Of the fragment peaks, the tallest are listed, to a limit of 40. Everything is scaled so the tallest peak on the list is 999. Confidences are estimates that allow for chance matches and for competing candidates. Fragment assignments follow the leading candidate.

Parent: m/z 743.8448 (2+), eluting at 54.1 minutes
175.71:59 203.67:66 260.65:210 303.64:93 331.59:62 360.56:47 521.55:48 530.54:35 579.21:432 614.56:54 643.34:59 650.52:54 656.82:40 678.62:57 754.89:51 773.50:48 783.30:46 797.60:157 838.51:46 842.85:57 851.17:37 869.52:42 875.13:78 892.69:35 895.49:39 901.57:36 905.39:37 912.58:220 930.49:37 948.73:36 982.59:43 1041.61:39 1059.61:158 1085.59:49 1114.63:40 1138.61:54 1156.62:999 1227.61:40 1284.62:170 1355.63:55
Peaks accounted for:
  303.64 y2
  521.55 y4
  530.54 y8^2
  579.21 y9^2
  614.56 y10^2
  650.52 y5
  678.62 y12^2
  797.60 y6
  895.49 y7-NH3
  912.58 y7
  948.73 b9-H2O
  1041.61 y8-H2O
  1059.61 y8
  1138.61 y9-H2O
  1156.62 y9
  1227.61 y10
  1284.62 y11
  1355.63 y12
Putative IDs:
#1 MAGAPFDFESMKR, 0.99
Modifications: none | Monoisotopic mass: 1485.6745 Da | Share of listed intensity explained: 69% | Backbone bonds with an ion: 10 of 12 | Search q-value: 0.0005 | Taxon: Pogona vitticeps

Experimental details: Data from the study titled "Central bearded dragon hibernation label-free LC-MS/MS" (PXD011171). Sample from Pogona vitticeps. enzyme=trypsin. Instrument: Orbitrap Fusion Lumos. The fragment scans are low resolution (about ±0.5 m/z).